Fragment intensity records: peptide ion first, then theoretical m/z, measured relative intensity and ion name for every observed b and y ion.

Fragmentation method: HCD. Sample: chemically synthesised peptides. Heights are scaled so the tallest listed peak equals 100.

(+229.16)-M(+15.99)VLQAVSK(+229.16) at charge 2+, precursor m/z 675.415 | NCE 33
376.276	51	y1
377.206	65	b1
463.308	100	y2
476.274	37	b2
562.376	54	y3
589.358	27	b3
633.413	85	y4
717.417	23	b4
761.472	56	y5
788.454	14	b5
874.556	50	y6
887.522	12	b6
973.624	28	y7

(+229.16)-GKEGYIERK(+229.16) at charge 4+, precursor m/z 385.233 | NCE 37
208.147	7	b2^2+
266.692	17	y2^2+
272.668	19	b3^2+
287.192	40	b1
301.179	4	b4^2+
331.213	21	y3^2+
376.276	26	y1
382.711	2	b5^2+
387.755	58	y4^2+
388.219	4	b8^3+
415.287	38	b2
439.253	2	b6^2+
469.287	27	y5^2+
497.798	100	y6^2+
544.329	4	b3
562.319	23	y7^2+
581.825	1	b8^2+
601.351	4	b4
626.367	3	y8^2+
764.414	2	b5

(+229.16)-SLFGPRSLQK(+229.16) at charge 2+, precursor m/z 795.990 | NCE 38
317.202	32	b1
376.276	100	y1
430.286	43	b2
504.334	17	y2
577.355	28	b3
581.351	10	y8^2+
608.356	9	b9^2+
634.376	20	b4
704.450	13	y4
887.530	9	b6
1014.626	9	y7
1161.694	9	y8
1215.705	12	b9
1274.778	6	y9

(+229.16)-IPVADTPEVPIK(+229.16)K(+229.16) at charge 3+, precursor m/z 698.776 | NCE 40
343.254	100	b1
367.270	4	y2^2+
376.276	23	y1
423.812	1	y3^2+
440.307	5	b2
472.339	53	y4^2+
521.873	16	y5^2+
539.375	13	b3
610.413	7	b4
634.921	20	y7^2+
685.445	8	y8^2+
725.440	23	b5
733.534	13	y2
742.958	2	y9^2+
778.477	4	y10^2+
826.487	11	b6
828.011	1	y11^2+
846.618	4	y3
876.537	5	y12^2+
943.670	50	y4
1042.739	5	y5
1052.583	5	b8
1151.651	2	b9
1171.781	2	y6
1268.834	12	y7
1369.882	2	y8
1484.909	1	y9
1555.946	1	y10

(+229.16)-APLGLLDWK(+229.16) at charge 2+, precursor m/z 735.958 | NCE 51
301.207	100	b1
376.276	42	y1
398.260	20	b2
452.279	1	y5^2+
511.344	18	b3
562.355	46	y2
568.366	36	b4
677.382	9	y3
681.450	6	b5
790.466	4	y4
794.534	1	b6
903.550	1	y5
909.561	2	b7
960.572	2	y6

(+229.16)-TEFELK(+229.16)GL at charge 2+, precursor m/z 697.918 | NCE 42
132.102	3	y1
331.218	41	b1
460.260	72	b2
546.381	52	y3
603.860	11	b6^2+
607.329	32	b3
632.371	5	b7^2+
659.465	34	y4
736.371	100	b4
788.508	11	y5
849.456	35	b5
935.576	14	y6
1064.619	8	y7

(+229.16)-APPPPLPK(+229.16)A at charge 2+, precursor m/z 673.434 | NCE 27
301.207	26	b1
398.260	4	b2
426.281	7	y6^2+
474.808	5	y7^2+
523.334	100	y8^2+
544.366	4	y3
628.910	3	b8^2+
802.502	2	b6
851.555	4	y6
948.608	4	y7
1045.661	23	y8

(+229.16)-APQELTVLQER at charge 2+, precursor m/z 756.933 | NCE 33
175.119	26	y1
301.207	91	b1
304.162	4	y2
526.319	4	b3
545.304	4	y4
606.833	9	y10^2+
644.373	4	y5
655.361	13	b4
745.420	9	y6
768.445	9	b5
858.504	13	y7
869.493	13	b6
968.561	13	b7
987.547	9	y8
1081.646	9	b8
1115.605	4	y9
1212.658	100	y10
1338.747	4	b10

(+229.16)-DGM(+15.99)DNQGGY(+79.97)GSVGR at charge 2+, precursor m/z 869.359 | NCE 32
175.119	28	y1
232.140	33	y2
331.209	14	y3
345.197	100	b1
402.219	13	b2
418.241	7	y4
475.262	13	y5
549.254	8	b3
664.281	55	b4
718.292	4	y6
775.313	11	y7
778.324	10	b5
832.335	34	y8
906.382	15	b6
963.404	5	b7
1020.425	5	b8
1074.436	72	y10
1189.463	8	y11
1263.455	4	b9
1393.520	17	y13
1563.598	7	b13

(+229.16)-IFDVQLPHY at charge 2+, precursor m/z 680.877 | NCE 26
319.140	10	y2
343.254	4	b1
416.193	59	y3
529.277	5	y4
590.340	26	b8^2+
605.350	22	b3
704.418	8	b4
756.404	9	y6
832.477	45	b5
945.561	100	b6
1018.499	4	y8